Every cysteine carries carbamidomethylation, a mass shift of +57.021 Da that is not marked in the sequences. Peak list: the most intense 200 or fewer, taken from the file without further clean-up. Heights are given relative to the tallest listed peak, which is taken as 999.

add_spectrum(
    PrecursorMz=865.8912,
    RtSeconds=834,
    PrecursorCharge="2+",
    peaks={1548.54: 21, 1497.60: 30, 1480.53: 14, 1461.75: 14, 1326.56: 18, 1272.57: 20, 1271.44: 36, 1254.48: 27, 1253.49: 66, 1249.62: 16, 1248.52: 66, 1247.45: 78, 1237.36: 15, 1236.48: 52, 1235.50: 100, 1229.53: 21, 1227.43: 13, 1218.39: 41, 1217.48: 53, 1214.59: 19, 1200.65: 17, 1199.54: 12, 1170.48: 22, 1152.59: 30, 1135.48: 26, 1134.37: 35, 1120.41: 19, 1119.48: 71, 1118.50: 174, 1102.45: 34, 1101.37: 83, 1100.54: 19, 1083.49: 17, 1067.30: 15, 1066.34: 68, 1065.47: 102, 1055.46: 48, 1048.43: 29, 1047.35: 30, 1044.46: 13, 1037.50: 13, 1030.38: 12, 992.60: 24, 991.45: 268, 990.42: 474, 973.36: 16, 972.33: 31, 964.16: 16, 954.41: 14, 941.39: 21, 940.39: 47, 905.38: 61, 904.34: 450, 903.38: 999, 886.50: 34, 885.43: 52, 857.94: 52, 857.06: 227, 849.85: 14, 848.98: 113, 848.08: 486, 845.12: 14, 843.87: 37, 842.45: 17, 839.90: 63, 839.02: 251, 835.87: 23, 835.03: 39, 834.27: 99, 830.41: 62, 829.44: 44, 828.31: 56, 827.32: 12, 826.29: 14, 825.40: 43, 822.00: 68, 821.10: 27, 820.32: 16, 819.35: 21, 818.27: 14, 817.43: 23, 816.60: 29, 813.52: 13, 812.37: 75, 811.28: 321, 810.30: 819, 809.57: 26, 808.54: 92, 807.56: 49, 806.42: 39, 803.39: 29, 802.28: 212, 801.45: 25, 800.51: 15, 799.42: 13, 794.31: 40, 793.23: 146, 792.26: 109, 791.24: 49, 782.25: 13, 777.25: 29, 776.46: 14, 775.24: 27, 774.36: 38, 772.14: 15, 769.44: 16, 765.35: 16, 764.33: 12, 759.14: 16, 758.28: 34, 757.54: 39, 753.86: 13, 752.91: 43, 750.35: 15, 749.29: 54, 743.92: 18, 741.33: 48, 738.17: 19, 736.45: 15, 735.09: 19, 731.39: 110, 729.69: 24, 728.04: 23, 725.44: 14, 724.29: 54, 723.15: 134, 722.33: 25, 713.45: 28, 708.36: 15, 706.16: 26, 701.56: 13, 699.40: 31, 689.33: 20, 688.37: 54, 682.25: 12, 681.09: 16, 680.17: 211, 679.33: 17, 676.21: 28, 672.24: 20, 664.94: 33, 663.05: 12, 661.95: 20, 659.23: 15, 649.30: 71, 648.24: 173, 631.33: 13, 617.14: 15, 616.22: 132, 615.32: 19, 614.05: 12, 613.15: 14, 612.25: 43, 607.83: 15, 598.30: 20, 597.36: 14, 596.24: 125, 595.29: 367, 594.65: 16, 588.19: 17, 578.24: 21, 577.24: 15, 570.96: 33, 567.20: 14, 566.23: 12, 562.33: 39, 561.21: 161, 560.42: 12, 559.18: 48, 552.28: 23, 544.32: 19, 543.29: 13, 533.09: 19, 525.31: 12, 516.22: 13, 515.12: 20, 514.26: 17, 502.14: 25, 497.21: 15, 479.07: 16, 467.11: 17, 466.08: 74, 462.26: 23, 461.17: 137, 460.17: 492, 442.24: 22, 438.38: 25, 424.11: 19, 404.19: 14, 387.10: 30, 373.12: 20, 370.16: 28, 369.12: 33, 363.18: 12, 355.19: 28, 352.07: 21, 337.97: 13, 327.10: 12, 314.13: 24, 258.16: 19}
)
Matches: {"EPEQEQSPGTSTPESK": "99%"}
PTMs: none
Formula: C70H111N19O32
Monoisotopic mass: 1729.7643 Da
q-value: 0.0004
Precursor neutral mass: 1729.768 Da
Residues whose order the peaks leave open: E1-Q4, P13-E14, S15-K16
Matched peaks:
460.17: y4
561.21: y5
648.24: y6
749.29: y7
806.42: y8
903.38: y9
990.42: y10
1118.50: y11
1247.45: y12
741.33: b6
828.31: b7
1170.48: b11
1271.44: b12
1497.60: b14
442.24: y4-18
731.39: y7-18
885.43: y9-18
1101.37: y11-17
1229.53: y12-18
792.26: y15-18^2
466.08: b4-18
595.29: b5-18
723.15: b6-18
810.30: b7-18
1065.47: b10-18
1253.49: b12-18
857.06: p-18^2
461.17: y4 13C
562.33: y5 13C
649.30: y6 13C
750.35: y7 13C
811.28: b7-18 13C
886.50: y9-18 13C
904.34: y9 13C
991.45: y10 13C
1102.45: y11-17 13C
1119.48: y11 13C
1248.52: y12 13C
1272.57: b12 13C

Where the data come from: Experimental condition: run type: standard; material: synthetic tryptic peptide pool. Acquired on Orbitrap Fusion ETD with CID. Fragments were measured at unit resolution, so match them within 0.5 m/z. Source: synthetic peptides.